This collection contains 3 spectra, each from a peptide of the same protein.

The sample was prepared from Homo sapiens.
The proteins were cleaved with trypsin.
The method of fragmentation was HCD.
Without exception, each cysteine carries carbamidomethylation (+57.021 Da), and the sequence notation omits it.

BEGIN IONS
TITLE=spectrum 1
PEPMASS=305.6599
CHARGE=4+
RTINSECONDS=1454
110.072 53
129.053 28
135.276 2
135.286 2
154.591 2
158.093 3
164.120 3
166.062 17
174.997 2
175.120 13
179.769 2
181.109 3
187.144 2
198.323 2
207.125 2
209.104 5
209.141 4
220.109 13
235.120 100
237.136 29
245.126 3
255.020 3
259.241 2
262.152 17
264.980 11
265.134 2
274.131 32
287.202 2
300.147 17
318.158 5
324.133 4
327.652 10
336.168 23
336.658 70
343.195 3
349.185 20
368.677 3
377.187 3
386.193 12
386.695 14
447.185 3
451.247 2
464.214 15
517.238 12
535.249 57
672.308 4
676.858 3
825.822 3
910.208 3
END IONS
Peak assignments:
y1	175.120
y2	262.152
y3	349.185
y4	464.214
y5	535.249
y6	672.308
y6^2	336.658
y7^2	386.193
b2	235.120
b3	336.168
b6^2	343.195
y1-17	158.093
y2-17	245.126
y4-17	447.185
y5-18	517.238
y6-18^2	327.652
y7-18^2	377.187
b3-18	318.158
a2	207.125
internal HA-28	181.109
internal HA	209.104
internal VH-28	209.141
internal VH	237.136
internal HAD	324.133
imm. H	110.072
Matches:
- HPTLVHADSSR - near certain

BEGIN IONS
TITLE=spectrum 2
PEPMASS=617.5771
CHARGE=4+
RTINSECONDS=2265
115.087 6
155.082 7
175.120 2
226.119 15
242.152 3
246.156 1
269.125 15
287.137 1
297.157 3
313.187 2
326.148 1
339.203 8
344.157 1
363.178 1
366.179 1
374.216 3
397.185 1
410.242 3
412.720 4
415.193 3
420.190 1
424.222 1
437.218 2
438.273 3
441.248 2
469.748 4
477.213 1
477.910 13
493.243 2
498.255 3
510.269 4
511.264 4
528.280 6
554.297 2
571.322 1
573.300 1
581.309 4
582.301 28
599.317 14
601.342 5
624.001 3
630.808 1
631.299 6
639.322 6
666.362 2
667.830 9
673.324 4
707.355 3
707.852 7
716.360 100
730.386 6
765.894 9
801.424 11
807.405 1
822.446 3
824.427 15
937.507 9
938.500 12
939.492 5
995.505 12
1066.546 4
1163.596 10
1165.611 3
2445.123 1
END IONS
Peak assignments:
y1	175.120
y2	246.156
y3	374.216
y5	601.342
y6	730.386
y7	801.424
y8^2	469.748
y9	995.505
y9^2	498.255
y10	1066.546
y11	1163.596
y11^2	582.301
y12^2	639.322
y13^2	667.830
y14^2	716.360
y14^3	477.910
y15^2	765.894
b3	287.137
b4	344.157
b5	415.193
b6	528.280
b7	599.317
b9	824.427
b10	937.507
y11-18^2	573.300
y12-17^2	630.808
y14-18^2	707.355
y14-17^2	707.852
b3-18	269.125
b4-18	326.148
b5-18	397.185
b6-18	510.269
b7-18	581.309
b9-17	807.405
a7	571.322
internal PG	155.082
internal PQ	226.119
internal QL	242.152
internal APQ	297.157
internal GALA	313.187
internal PQL	339.203
internal PAGH	363.178
internal PGNP	366.179
internal LAPQ	410.242
internal PGNPA	437.218
internal PQLV	438.273
Matches:
- ASQGALAPQLVPGNPAGHAEQVQAR - near certain

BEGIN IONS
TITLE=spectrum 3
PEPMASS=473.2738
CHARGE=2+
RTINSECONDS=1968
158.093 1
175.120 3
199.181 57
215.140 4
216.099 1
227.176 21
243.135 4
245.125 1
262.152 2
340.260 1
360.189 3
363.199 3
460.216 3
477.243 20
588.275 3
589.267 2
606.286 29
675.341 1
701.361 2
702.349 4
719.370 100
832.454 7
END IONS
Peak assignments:
y1	175.120
y2	262.152
y3	363.199
y4	477.243
y5	606.286
y6	719.370
y6^2	360.189
y7	832.454
b2	227.176
b3	340.260
y1-17	158.093
y2-17	245.125
y4-17	460.216
y5-18	588.275
y6-18	701.361
y6-17	702.349
a2	199.181
internal LE-28	215.140
internal NT	216.099
internal LE	243.135
Matches:
- LILENTSR - near certain

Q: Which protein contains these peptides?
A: Kinesin-like protein KIF25 (KIF25, Q9UIL4).

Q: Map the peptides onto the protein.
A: LILENTSR (107-114), HPTLVHADSSR (187-197), ASQGALAPQLVPGNPAGHAEQVQAR (240-264).

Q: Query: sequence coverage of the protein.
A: 11% (44 of 384 residues).